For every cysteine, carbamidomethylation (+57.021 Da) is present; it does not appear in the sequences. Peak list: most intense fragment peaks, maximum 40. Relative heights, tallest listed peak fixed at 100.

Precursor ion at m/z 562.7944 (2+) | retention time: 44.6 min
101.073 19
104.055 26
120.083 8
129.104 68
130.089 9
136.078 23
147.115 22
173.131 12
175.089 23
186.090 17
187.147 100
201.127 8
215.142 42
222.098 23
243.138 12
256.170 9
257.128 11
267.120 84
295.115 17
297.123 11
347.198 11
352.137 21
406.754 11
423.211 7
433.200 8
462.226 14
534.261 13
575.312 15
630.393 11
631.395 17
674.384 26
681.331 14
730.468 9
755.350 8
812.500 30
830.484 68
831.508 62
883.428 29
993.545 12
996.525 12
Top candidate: MYGVVIDAEK
Estimated probability: 0.99
PTMs: none
Explained intensity: 39%
Backbone bonds with an ion: 8 of 9
From protein: Aspartate aminotransferase (mtnE, A0A1D2LZ78)
Peaks accounted for: 267.12 = a2; 129.10 = y1-H2O; 104.06 = immonium M; 674.38 = y6; 136.08 = immonium Y; 147.12 = y1; 352.14 = b3; 295.12 = b2; 575.31 = y5; 462.23 = y4; 993.55 = y9; 347.20 = y3; 130.09 = y1-NH3; 256.17 = int GVV; 433.20 = b4-H2O

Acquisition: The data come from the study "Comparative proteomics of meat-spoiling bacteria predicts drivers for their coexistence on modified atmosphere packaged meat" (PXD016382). Recorded for this sample: material: bacterial cells; medium: meat simulation medium; time: exponential growth phase. The peptides result from digestion with trypsin. Instrument: Q Exactive HF-X, HCD.